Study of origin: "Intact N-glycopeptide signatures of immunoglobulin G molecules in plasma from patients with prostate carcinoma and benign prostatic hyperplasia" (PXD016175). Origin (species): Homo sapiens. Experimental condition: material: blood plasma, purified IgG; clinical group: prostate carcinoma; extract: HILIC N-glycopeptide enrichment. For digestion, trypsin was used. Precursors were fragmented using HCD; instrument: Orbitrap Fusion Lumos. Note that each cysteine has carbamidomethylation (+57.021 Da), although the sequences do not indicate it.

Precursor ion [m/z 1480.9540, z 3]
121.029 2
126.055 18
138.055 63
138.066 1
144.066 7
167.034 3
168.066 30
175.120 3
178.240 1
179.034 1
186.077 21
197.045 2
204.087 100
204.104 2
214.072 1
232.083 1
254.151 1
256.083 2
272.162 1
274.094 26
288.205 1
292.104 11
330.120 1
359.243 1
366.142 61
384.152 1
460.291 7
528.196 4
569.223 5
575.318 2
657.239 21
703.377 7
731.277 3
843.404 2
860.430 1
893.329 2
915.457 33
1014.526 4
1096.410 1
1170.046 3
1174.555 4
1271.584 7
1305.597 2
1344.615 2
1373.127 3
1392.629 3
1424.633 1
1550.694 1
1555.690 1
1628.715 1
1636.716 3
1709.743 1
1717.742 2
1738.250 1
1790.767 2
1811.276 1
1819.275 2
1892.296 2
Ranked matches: {"GLTFQQN(HexNAc5Hex4Fuc1NeuAc1)ASSMCVPDQDTAIR with an M+1 precursor": "high, 90%"}
Formula: C177H287N35O92S2 | Backbone bonds with an ion: 14 of 20 | Measured neutral mass: 4439.840 Da (M+1 peak)
Peaks accounted for: 138.06 is oxonium HexNAc fragment; 144.07 is oxonium HexNAc fragment; 168.07 is oxonium HexNAc-2H2O; 175.12 is y1; 186.08 is oxonium HexNAc-H2O; 204.09 is oxonium HexNAc; 254.15 is b3-18; 272.16 is b3; 274.09 is oxonium NeuAc-H2O; 288.21 is y2; 292.10 is oxonium NeuAc; 359.24 is y3; 366.14 is oxonium HexHexNAc; 460.29 is y4; 528.20 is oxonium Hex2HexNAc; 575.32 is y5; 657.24 is oxonium HexHexNAcNeuAc; 703.38 is y6; 843.40 is b8-17; 860.43 is b8; 915.46 is y8; 1014.53 is y9; 1170.05 is Y0^2; 1174.56 is y10; 1271.58 is Y1^2; 1305.60 is y11; 1344.62 is Y1+Fuc^2; 1373.13 is Y2^2; 1392.63 is y12; 1424.63 is b13; 1550.69 is y14; 1636.72 is b15